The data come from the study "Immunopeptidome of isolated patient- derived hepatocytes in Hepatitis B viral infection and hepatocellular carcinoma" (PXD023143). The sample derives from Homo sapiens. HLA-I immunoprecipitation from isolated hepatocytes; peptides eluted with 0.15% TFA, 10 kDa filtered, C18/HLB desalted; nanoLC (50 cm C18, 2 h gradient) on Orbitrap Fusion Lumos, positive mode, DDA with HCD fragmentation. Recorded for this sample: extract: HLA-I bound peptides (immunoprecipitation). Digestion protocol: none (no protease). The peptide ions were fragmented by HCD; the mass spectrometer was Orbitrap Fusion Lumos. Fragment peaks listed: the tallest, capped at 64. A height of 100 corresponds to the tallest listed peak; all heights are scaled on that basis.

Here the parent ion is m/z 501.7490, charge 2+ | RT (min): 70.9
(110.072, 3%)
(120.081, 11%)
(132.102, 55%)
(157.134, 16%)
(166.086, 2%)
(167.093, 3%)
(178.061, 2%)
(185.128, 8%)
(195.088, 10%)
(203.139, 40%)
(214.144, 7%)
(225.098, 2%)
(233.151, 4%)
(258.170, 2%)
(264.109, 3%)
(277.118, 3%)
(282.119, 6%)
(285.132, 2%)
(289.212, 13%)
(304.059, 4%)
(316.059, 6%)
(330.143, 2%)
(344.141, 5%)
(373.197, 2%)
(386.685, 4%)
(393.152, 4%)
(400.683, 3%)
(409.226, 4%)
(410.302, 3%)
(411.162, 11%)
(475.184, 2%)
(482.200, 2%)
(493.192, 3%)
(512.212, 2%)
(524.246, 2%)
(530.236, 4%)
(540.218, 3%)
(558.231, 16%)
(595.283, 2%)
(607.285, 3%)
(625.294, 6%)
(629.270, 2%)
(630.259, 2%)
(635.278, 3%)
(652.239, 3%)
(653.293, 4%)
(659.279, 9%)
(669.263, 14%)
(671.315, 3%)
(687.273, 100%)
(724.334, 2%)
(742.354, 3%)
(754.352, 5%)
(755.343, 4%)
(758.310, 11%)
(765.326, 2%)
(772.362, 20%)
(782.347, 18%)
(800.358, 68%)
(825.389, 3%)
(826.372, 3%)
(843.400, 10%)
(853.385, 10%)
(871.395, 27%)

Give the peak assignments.
132.102,y1
203.139,y2
195.088,b2
282.119,b3
411.162,b4
558.231,b5
687.273,b6
344.141,b6(2+)
800.358,b7
400.683,b7(2+)
871.395,b8
185.128,y2-18
264.109,b3-18
393.152,b4-18
540.218,b5-18
669.263,b6-18
782.347,b7-18
853.385,b8-18
167.093,a2
530.236,a5
659.279,a6
772.362,a7
843.400,a8
225.098,HS internal
277.118,EF internal
493.192,SEFE internal
110.072,imm. H
120.081,imm. F

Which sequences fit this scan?
GHSEFELAI, probability 0.99